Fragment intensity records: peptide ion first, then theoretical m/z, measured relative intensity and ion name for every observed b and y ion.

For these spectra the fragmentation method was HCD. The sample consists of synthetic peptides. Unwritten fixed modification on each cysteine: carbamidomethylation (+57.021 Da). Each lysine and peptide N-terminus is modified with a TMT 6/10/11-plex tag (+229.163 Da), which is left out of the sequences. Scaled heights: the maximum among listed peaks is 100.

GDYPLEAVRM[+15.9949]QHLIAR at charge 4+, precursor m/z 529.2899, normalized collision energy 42
175.12, 20.0 = y_1
246.16, 6.0 = y_2
287.19, 3.0 = b_1
305.20, 2.0 = y_5^2+
359.24, 15.0 = y_3
402.22, 100.0 = b_2
404.23, 2.0 = y_10^3+
472.32, 13.0 = y_4
565.28, 93.0 = b_3
570.33, 1.0 = y_9^2+
605.85, 2.0 = y_10^2+
609.38, 5.0 = y_5
615.84, 3.0 = b_9^2+
662.33, 3.0 = b_4
670.37, 3.0 = y_11^2+
726.91, 1.0 = y_12^2+
737.44, 3.0 = y_6
775.42, 5.0 = b_5
904.46, 1.0 = b_6

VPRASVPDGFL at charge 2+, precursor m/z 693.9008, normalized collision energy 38
132.10, 3.0 = y_1
279.17, 6.0 = y_2
329.24, 22.0 = b_1
370.73, 6.0 = b_5^2+
420.27, 7.0 = b_6^2+
468.80, 4.0 = b_7^2+
526.31, 100.0 = b_8^2+
548.27, 14.0 = y_5
554.82, 24.0 = b_9^2+
582.39, 1.0 = b_3
628.35, 16.0 = b_10^2+
740.46, 3.0 = b_5
839.53, 7.0 = b_6
1051.61, 6.0 = b_8
1058.56, 17.0 = y_10
1108.63, 8.0 = b_9
1255.70, 1.0 = b_10

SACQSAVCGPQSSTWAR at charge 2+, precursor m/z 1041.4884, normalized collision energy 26
175.12, 56.0 = y_1
246.16, 11.0 = y_2
317.20, 40.0 = b_1
388.24, 37.0 = b_2
432.24, 15.0 = y_3
533.28, 13.0 = y_4
548.27, 38.0 = b_3
620.32, 15.0 = y_5
676.33, 46.0 = b_4
707.35, 19.0 = y_6
763.36, 47.0 = b_5
834.40, 77.0 = b_6
835.41, 25.0 = y_7
932.46, 36.0 = y_8
933.47, 100.0 = b_7
989.48, 58.0 = y_9
1093.50, 56.0 = b_8
1149.51, 87.0 = y_10
1150.52, 60.0 = b_9
1248.58, 44.0 = y_11
1319.62, 39.0 = y_12
1375.63, 14.0 = b_11
1406.65, 58.0 = y_13
1462.66, 10.0 = b_12
1534.71, 23.0 = y_14
1694.74, 28.0 = y_15
1765.77, 24.0 = y_16
1907.86, 16.0 = b_16

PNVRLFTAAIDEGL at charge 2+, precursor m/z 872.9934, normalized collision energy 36
132.10, 10.0 = y_1
189.12, 13.0 = y_2
318.17, 2.0 = y_3
433.19, 2.0 = y_4
441.27, 5.0 = b_2
529.32, 9.0 = b_7^2+
540.33, 4.0 = b_3
546.28, 1.0 = y_5
564.84, 21.0 = b_8^2+
600.36, 49.0 = b_9^2+
656.90, 16.0 = b_10^2+
696.44, 3.0 = b_4
714.41, 100.0 = b_11^2+
778.94, 19.0 = b_12^2+
807.45, 9.0 = b_13^2+
809.52, 2.0 = b_5
956.59, 1.0 = b_6
1057.64, 2.0 = b_7
1128.67, 5.0 = b_8
1199.71, 16.0 = b_9
1312.79, 3.0 = b_10
1427.82, 7.0 = b_11

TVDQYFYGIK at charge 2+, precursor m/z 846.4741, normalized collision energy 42
331.22, 53.0 = b_1
376.28, 46.0 = y_1
430.29, 19.0 = b_2
489.36, 10.0 = y_2
545.31, 100.0 = b_3
546.38, 24.0 = y_3
673.37, 48.0 = b_4
709.44, 17.0 = y_4
836.44, 30.0 = b_5
856.51, 9.0 = y_5
983.50, 13.0 = b_6
1019.58, 4.0 = y_6
1146.57, 3.0 = b_7
1203.59, 5.0 = b_8
1262.66, 1.0 = y_8

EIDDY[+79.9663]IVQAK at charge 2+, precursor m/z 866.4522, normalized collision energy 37
359.21, 93.0 = b_1
376.28, 100.0 = y_1
447.31, 59.0 = y_2
472.30, 33.0 = b_2
575.37, 54.0 = y_3
587.32, 60.0 = b_3
674.44, 34.0 = y_4
702.35, 75.0 = b_4
787.52, 13.0 = y_5
945.38, 37.0 = b_5
1058.46, 28.0 = b_6
1145.58, 13.0 = y_7
1157.53, 23.0 = b_7
1260.61, 10.0 = y_8
1285.59, 14.0 = b_8
1356.63, 7.0 = b_9
1373.69, 7.0 = y_9